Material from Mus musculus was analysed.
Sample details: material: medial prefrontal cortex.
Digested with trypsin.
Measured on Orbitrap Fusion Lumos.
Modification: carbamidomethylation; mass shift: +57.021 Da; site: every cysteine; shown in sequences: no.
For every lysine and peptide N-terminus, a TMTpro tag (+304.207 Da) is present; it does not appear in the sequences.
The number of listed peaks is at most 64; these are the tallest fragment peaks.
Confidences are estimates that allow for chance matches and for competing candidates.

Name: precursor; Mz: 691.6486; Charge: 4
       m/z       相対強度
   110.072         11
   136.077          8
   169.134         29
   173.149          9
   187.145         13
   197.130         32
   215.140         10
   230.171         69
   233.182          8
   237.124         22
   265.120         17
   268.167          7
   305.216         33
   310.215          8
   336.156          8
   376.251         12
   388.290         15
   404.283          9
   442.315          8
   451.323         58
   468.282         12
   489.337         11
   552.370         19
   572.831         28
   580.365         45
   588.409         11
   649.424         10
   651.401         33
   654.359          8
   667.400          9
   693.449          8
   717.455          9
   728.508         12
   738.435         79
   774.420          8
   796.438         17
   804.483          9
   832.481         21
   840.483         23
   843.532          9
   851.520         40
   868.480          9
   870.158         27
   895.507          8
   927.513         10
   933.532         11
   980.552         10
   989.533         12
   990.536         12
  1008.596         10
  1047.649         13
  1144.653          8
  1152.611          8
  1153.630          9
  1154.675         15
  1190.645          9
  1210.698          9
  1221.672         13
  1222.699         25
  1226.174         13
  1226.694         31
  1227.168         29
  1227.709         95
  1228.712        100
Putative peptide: YKEDYIETDDKK [strong, 90%]
Modifications: only the fixed ones; Elemental formula: C100[13C]28H203N19[15N]8O38; Calculated mass: 2762.5485 Da; Share of listed intensity explained: 13%; Bonds covered: 5 of 11; Protein match: Serine/threonine-protein kinase LMTK2 (Lmtk2, Q3TYD6); Residues: 290-301; Organism: Mus musculus; Measured neutral mass: 2762.565 Da; Order not shown by the fragments: K2-D4, I6-D10
Assigned peaks:
451.32  y1+
442.32  y2++
468.28  b1+
1144.65  b4+
572.83  b4++
654.36  b5++
136.08  immonium Y
305.22  cleaved tag
Another precursor seems to contribute: ALVEDTK, charge 2, m/z 692.43; its peaks: b2+ 489.34, y2+ 552.37, b3+ 588.41, y3+ 667.40, y4+ 796.44, b5+ 832.48, y5+ 895.51, y6+ 1008.60